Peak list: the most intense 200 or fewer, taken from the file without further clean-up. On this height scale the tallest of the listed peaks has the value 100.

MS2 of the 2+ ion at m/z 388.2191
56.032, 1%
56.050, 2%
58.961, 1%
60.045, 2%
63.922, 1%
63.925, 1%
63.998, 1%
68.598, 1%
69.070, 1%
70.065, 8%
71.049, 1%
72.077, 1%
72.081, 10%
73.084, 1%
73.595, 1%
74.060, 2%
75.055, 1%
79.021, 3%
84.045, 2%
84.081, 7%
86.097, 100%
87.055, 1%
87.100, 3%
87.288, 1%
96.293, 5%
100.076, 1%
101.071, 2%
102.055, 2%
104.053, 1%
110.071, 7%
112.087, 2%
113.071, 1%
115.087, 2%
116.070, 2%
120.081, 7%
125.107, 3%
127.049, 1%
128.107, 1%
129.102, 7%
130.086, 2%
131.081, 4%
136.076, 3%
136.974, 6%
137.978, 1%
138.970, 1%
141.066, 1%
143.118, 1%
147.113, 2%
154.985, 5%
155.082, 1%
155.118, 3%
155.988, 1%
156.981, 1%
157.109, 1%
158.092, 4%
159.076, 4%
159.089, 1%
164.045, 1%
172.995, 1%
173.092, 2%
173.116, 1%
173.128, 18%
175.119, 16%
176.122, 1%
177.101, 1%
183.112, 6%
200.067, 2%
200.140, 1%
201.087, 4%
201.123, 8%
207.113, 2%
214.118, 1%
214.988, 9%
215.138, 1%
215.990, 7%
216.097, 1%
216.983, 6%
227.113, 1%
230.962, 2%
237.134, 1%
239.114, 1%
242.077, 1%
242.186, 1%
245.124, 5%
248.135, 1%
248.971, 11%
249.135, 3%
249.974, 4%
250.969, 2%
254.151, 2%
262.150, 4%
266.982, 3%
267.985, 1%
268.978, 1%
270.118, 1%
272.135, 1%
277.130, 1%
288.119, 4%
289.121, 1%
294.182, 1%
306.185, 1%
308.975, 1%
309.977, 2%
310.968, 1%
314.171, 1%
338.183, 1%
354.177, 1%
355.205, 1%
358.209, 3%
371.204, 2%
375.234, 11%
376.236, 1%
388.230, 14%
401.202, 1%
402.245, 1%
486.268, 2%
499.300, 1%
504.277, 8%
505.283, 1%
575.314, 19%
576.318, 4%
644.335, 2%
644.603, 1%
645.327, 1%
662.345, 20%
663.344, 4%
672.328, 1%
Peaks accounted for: 175.12 (y1); 262.15 (y2); 375.23 (y3); 504.28 (y4); 575.31 (y5); 662.35 (y6); 201.12 (b2); 401.20 (b4); 157.11 (y1-H2O); 158.09 (y1-NH3); 245.12 (y2-NH3); 358.21 (y3-NH3); 486.27 (y4-H2O); 644.34 (y6-H2O); 183.11 (b2-H2O); 254.15 (b3-H2O); 173.13 (a2); 131.08 (int. SA-CO); 141.07 (int. SA-H2O); 159.08 (int. SA); 173.09 (int. AE-CO); 201.09 (int. AE); 288.12 (int. SAE); 314.17 (int. AEL); 60.05 (Imm-S); 84.05 (Imm-E-H2O); 86.10 (Imm-L/I); 102.06 (Imm-E); 112.09 (Imm-R-NH3); 87.10 (Imm-L/I M+1); 176.12 (y1 M+1); 289.12 (int. SAE M+1); 376.24 (y3 M+1); 505.28 (y4 M+1); 576.32 (y5 M+1); 663.34 (y6 M+1)
Proposed sequence: LSAELSR (firm)
Modified residues: none; Formula: C32H58N10O12; Monoisotopic mass: 774.4236 Da; Share of listed intensity explained: 57%; Bond coverage: 6 of 6; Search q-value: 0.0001; Species: Escherichia coli; Measured neutral mass: 774.424 Da; Order taken from the database: none

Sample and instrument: Sample from Escherichia coli. The proteins had been digested by trypsin. Fragmentation: HCD; instrument: Q Exactive.